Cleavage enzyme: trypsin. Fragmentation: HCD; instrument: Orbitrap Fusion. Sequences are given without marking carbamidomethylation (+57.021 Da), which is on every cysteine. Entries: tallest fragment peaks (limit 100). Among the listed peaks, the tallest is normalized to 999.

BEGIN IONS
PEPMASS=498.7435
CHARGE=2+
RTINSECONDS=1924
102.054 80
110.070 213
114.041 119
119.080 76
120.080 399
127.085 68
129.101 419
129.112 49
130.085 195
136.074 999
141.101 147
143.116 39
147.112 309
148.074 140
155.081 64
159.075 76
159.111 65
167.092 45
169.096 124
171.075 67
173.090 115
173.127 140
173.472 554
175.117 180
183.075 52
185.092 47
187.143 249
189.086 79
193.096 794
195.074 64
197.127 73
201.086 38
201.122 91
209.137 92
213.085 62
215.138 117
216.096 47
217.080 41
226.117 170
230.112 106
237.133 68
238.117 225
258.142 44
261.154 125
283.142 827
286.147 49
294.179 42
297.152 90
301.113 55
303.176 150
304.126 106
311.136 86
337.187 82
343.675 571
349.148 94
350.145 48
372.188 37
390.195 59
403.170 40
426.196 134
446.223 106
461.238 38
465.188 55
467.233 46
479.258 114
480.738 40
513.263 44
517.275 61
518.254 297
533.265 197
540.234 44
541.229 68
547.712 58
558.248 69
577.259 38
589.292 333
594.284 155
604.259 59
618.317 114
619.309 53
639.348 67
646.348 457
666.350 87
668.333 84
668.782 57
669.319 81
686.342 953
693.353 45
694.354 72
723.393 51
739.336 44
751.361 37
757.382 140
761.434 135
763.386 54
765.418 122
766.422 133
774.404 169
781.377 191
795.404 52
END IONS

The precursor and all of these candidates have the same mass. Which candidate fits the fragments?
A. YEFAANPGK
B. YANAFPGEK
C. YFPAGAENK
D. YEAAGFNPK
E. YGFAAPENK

The answer is YFPAGAENK, option C. Matches among the b and y ions: 1 for A, 2 for B, 9 for C, 1 for D and 3 for E.

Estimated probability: 99%
Interpreted peaks: 147.112 is y1+ +K, 261.154 is y2+ +N, 390.195 is y3+ +E, 461.238 is y4+ +A, 518.254 is y5+ +G, 589.292 is y6+ +A, 686.342 is y7+ +P, 343.675 is y7++, 311.136 is b2+ +YF, 129.101 is y1-H2O+, 130.085 is y1-NH3+, 372.188 is y3-H2O+, 286.147 is y6-H2O++, 668.333 is y7-H2O+, 669.319 is y7-NH3+, 283.142 is a2+, 226.117 is int(PAG), 297.152 is int(PAGA), 426.196 is int(PAGAE), 540.234 is int(PAGAEN), 102.054 is immonium E, 120.080 is immonium F, 136.074 is immonium Y